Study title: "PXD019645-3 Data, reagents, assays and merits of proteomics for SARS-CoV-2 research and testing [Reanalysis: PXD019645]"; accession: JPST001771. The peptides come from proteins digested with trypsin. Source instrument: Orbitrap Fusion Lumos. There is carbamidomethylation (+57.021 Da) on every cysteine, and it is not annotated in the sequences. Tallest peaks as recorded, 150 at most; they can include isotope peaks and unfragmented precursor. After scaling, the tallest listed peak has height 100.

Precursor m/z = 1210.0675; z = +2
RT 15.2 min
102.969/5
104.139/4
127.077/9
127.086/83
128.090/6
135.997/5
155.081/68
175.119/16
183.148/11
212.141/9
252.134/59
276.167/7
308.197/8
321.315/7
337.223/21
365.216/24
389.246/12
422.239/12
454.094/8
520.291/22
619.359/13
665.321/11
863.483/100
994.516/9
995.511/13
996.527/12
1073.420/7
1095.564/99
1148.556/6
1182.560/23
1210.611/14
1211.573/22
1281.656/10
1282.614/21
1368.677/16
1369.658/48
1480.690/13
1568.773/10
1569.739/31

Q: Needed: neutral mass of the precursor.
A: 2418.120 Da, from (m/z − 1.00728) × 2.

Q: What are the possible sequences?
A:
1) GPPLGGGEGEAESADTMPFVMLTR, 99%

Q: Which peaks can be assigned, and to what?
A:
* 863.483 = y7
* 1095.564 = y9
* 127.086 = a2
* 155.081 = b2
* 252.134 = b3
* 365.216 = b4
* 520.291 = y4
* 337.223 = a4
* 175.119 = y1
* 1368.677 = y12
* 1480.690 = y13-NH3
* 619.359 = y5
* 422.239 = b5
* 389.246 = y3
* 665.321 = b8
* 1568.773 = y14
* 1281.656 = y11
* 994.516 = y8
* 308.197 = int. PPL
* 276.167 = y2
* 128.090 = a2 M+1

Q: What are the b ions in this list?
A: b2, b3, b4, b5 and b8.

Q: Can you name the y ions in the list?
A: y1, y2, y3, y4, y5, y7, y8, y9, y11, y12 and y14.